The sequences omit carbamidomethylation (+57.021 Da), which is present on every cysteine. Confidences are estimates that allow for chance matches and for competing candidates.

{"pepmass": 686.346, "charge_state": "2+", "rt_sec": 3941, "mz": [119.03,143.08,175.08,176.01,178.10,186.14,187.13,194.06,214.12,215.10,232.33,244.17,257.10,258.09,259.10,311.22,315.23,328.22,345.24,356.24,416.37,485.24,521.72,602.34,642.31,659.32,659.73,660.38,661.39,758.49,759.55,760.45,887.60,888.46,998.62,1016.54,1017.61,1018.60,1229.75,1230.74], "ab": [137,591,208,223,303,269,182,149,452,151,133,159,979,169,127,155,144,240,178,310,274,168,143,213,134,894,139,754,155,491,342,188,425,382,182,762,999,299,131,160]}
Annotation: 175.08 -> y1 +R, 232.33 -> y2 +G, 345.24 -> y3 +L, 416.37 -> y4 +A, 602.34 -> y6 +GE, 659.32 -> y7 +G, 758.49 -> y8 +V, 887.60 -> y9 +E, 1016.54 -> y10 +E, 1229.75 -> y12 +NV, 143.08 -> b1 +[Carbamyl]-V, 257.10 -> b2 +N, 356.24 -> b3 +V, 485.24 -> b4 +E, 214.12 -> y2-H2O, 642.31 -> y7-NH3, 328.22 -> a3 or y3-NH3
Suggested sequence: [Carbamyl]-VNVEEVGGEALGR - fairly confident, 90%
Elemental formula: C56H94N18O22; Intensity explained: 53%; Bond coverage: 11 of 12; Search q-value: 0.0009; Precursor neutral mass: 1370.677 Da; Residues whose order the peaks leave open: G8-E9

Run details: Peptides were produced with trypsin as the protease. Fragmentation type: HCD. Low-resolution MS/MS; allow 0.5 m/z on fragment masses.